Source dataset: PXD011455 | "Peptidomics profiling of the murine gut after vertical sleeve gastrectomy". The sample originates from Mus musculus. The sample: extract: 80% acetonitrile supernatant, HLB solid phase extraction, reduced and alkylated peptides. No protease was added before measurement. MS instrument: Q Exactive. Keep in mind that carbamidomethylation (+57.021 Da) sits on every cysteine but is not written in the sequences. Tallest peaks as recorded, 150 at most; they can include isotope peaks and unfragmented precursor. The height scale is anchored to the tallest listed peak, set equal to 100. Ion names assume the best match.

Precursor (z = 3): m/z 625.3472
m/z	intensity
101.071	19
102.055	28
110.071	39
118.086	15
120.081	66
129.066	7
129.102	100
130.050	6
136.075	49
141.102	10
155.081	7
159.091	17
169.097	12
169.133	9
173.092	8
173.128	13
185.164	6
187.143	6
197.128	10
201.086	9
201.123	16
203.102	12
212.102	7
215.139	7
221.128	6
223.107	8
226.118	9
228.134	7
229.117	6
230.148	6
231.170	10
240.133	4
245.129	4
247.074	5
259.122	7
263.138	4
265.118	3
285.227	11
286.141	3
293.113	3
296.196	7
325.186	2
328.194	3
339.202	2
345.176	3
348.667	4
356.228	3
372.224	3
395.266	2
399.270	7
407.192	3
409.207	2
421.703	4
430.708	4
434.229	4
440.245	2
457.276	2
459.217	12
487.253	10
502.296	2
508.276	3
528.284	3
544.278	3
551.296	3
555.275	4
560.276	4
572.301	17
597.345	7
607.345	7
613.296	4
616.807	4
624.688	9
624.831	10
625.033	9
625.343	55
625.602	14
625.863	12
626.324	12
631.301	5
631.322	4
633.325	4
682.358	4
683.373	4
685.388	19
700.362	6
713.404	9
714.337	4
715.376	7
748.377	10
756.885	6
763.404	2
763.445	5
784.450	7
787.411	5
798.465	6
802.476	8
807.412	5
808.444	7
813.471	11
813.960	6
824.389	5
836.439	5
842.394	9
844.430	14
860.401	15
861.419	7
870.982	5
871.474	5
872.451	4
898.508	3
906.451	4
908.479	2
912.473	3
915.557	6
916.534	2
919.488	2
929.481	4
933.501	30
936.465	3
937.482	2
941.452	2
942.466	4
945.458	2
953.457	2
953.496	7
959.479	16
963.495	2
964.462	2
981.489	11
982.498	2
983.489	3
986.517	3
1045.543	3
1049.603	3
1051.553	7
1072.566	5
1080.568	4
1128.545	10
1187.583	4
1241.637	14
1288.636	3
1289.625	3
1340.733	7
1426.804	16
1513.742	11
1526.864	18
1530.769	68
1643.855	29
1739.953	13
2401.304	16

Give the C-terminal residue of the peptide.
Valine, i.e. V.

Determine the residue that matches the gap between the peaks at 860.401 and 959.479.
The gap comes to 99.078. The residue that fits is valine (V), residue mass 99.068.

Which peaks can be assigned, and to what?
118.09: y1 +V; 231.17: y2 +L; 802.48: y7; 915.56: y8 +I; 787.41: y15^2; 173.09: b2 +AT; 372.22: b4 +KA; 487.25: b5 +D; 544.28: b6 +G; 631.30: b7 +S; 860.40: b9 +TQ; 430.71: b9^2; 959.48: b10 +V; 1072.57: b11 +I; 1187.58: b12 +D; 1288.64: b13 +T; 1530.77: b15 +KN; 1643.86: b16 +I; 784.45: y7-18; 898.51: y8-17; 685.39: y13-18^2; 155.08: b2-18; 613.30: b7-18; 714.34: b8-18; 842.39: b9-18; 421.70: b9-18^2; 941.45: b10-18; 942.47: b10-17; 700.36: b14-17^2; 1513.74: b15-17; 756.89: b15-18^2; 625.34: precursor^3; 345.18: internal DTK; 356.23: internal KNI; 457.28: internal TKNI; 459.22: internal DTKN; 101.07: imm. Q

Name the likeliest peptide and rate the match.
ATKADGSTQVIDTKNILV
Confidence: 99%

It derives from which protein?
Dihydrolipoyl dehydrogenase, mitochondrial (Dld, O08749), residues 164 to 181.

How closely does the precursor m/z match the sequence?
The error is +2.2 ppm relative to the theoretical m/z of 625.3458.